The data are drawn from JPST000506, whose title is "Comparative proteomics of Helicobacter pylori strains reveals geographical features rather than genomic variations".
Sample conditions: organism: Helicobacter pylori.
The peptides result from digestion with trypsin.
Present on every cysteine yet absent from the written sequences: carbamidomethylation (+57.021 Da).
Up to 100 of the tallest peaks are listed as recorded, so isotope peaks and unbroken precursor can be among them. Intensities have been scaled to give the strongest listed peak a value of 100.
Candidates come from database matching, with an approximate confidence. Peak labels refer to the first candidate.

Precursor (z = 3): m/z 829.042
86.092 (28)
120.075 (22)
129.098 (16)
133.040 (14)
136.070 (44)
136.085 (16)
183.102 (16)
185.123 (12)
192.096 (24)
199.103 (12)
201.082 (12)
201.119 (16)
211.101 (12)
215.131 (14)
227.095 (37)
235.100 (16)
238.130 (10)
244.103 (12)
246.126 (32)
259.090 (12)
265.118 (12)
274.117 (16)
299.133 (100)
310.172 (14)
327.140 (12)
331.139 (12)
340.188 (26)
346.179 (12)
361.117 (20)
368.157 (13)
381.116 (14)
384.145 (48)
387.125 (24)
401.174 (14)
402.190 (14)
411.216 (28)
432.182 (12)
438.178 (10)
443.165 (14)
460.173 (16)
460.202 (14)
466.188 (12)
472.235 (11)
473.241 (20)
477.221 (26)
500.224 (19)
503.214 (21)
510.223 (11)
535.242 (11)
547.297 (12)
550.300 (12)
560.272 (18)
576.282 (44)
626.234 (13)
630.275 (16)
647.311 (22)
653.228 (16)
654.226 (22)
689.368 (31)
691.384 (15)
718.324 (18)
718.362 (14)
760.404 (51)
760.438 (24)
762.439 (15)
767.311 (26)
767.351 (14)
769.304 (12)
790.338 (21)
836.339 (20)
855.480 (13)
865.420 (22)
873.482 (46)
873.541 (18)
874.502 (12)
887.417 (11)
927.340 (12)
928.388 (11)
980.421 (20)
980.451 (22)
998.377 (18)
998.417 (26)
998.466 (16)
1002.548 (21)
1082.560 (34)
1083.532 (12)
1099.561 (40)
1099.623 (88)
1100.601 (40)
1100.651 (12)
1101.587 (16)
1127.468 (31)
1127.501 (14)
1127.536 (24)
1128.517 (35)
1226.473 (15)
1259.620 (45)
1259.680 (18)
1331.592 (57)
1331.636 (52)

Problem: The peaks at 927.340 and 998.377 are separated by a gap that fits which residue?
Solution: The two peaks differ by 71.037; this matches alanine (A), residue mass 71.037.

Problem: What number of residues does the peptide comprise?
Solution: Residue count: 21.

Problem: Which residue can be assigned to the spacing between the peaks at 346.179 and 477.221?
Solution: A residue mass of 131.040, that of methionine (M), matches the observed gap of 131.042.

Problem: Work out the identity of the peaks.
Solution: 760.404 -> y7; 873.482 -> y8; 1259.620 -> y11; 576.282 -> y5; 1099.561 -> y10; 1082.560 -> y10-NH3; 246.126 -> a2; 689.368 -> y6; 411.216 -> internal PELA; 477.221 -> y4; 767.311 -> b6; 654.226 -> b5; 1002.548 -> y9; 998.377 -> b8; 274.117 -> b2; 1226.473 -> b10; 460.202 -> y4-NH3; 133.040 -> a1; 381.116 -> internal YCG; 626.234 -> a5; 331.139 -> internal CGL; 550.300 -> y10^2; 346.179 -> y3; 927.340 -> b7

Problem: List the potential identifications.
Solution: CIYCGLCAEVCPELAIVMGNR
Est. probability: 99%

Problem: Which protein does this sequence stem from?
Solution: NADH-quinone oxidoreductase subunit I (nuoI, O25858, Helicobacter pylori), residues 121 to 141.

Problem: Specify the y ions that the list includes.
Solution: y3, y4, y5, y6, y7, y8, y9, y10 and y11.

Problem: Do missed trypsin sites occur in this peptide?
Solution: No, none.